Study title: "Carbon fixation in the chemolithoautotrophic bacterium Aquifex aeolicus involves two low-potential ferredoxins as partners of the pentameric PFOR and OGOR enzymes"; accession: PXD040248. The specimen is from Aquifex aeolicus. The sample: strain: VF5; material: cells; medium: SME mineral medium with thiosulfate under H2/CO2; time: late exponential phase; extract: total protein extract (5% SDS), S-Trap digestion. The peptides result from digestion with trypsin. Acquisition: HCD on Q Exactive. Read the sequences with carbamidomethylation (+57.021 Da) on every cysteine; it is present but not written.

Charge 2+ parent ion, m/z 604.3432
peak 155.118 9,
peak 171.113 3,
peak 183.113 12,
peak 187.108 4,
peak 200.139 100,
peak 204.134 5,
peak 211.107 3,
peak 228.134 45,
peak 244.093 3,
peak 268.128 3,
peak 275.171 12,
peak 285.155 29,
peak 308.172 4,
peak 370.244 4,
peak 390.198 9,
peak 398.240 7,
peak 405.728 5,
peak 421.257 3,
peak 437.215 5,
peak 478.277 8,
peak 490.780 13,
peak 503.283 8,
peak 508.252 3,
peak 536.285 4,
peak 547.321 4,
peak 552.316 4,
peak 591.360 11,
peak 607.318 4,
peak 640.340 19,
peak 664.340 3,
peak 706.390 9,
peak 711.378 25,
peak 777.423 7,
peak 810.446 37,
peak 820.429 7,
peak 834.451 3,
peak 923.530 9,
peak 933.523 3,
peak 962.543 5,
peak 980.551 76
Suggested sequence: NIGIVAHIDAGK (prob. 0.99)
Molecular formula: C53H90N16O16; Calculated mass: 1206.6721 Da; Error: -0.2 ppm; Share of listed intensity explained: 84%; Bonds covered: 10 of 11; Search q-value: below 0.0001; Protein match: Elongation factor G (fusA, O66428); Position in protein: 12-23; Order not fixed by the main ion series: G11-K12
Annotation:
171.113,int(IG)
187.108,y(2)-NH3+
200.139,a(2)+
204.134,y(2)+
211.107,b(2)-NH3+
228.134,b(2)+
244.093,int(DAG)
268.128,b(3)-NH3+
275.171,y(3)+
285.155,b(3)+
308.172,int(VAH)
370.244,a(4)+
390.198,y(4)+
398.240,b(4)+
405.728,y(8)++
421.257,int(IVAH)
437.215,int(AHID)
490.780,y(10)++
503.283,y(5)+
547.321,y(11)++
640.340,y(6)+
711.378,y(7)+
810.446,y(8)+
923.530,y(9)+
933.523,b(9)+
962.543,y(10)-H2O+
980.551,y(10)+